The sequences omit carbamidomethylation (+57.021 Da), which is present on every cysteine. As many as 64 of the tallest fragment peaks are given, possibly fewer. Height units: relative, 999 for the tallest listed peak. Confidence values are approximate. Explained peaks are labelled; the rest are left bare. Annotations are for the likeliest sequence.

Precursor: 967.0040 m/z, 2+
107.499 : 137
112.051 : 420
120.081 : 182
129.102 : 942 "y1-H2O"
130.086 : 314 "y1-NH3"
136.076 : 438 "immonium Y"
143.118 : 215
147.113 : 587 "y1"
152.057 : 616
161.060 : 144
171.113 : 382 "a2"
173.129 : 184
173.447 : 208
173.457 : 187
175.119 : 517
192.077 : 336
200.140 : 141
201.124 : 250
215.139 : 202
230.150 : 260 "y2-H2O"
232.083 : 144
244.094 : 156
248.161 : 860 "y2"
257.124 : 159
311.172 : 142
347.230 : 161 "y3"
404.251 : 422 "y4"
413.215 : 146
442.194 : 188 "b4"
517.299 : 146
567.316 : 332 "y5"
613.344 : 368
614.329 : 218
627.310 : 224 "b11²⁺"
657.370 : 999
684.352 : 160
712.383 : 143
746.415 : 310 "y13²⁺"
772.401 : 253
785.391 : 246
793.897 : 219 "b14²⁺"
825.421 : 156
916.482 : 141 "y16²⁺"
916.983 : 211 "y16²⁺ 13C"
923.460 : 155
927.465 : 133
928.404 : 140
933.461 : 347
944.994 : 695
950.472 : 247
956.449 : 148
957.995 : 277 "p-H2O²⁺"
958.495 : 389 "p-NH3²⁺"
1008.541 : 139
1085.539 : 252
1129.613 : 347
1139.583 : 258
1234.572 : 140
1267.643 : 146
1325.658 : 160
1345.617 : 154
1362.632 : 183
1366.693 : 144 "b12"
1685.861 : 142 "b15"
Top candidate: TPQDTVQRPETIYGVTK
Chance of being right: 99%
Alternatives: n/a
Monoisotopic mass: 1931.9953 Da | Explained intensity: 39% | Bond coverage: 8 of 16 | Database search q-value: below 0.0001 | Order not fixed by the main ion series: P2-D4, T5-T11

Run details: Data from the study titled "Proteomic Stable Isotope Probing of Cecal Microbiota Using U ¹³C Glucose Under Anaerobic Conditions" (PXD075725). Sample details: organism: mouse cecal microbiota; treatment: 100% U-13C glucose labelling; medium: deoxygenated M9 medium with 0.3 g/L sodium thioglycolate; setting: anaerobic incubation. Digestion was done with trypsin. How were the spectra acquired? On Orbitrap Fusion Lumos, using HCD.